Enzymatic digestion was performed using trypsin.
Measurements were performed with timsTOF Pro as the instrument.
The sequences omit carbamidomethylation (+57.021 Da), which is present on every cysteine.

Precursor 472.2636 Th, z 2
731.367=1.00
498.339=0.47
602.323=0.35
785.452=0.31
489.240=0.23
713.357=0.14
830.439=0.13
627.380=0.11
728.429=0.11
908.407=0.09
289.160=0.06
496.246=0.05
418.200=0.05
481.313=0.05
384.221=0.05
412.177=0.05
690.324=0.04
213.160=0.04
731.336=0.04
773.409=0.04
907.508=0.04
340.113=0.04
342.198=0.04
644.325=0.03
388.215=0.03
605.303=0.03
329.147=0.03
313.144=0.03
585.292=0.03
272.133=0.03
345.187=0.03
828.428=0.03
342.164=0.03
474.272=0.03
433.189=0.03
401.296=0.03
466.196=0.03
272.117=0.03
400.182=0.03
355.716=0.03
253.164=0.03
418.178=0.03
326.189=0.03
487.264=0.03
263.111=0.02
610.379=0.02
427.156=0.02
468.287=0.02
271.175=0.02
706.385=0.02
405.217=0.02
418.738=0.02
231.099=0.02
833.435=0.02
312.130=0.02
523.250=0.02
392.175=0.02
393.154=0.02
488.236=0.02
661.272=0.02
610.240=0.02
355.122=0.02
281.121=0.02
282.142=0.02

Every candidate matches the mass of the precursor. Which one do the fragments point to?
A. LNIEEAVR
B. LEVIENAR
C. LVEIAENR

Best fit: C
b and y ions matched in the spectrum: 2 for A, 4 for B and 8 for C.

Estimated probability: 0.99
Annotation: 213.160 b2; 272.133 y2-17; 289.160 y2; 342.198 b3; 418.200 y3; 489.240 y4; 585.292 y5-17; 602.323 y5; 713.357 y6-18; 731.367 y6; 830.439 y7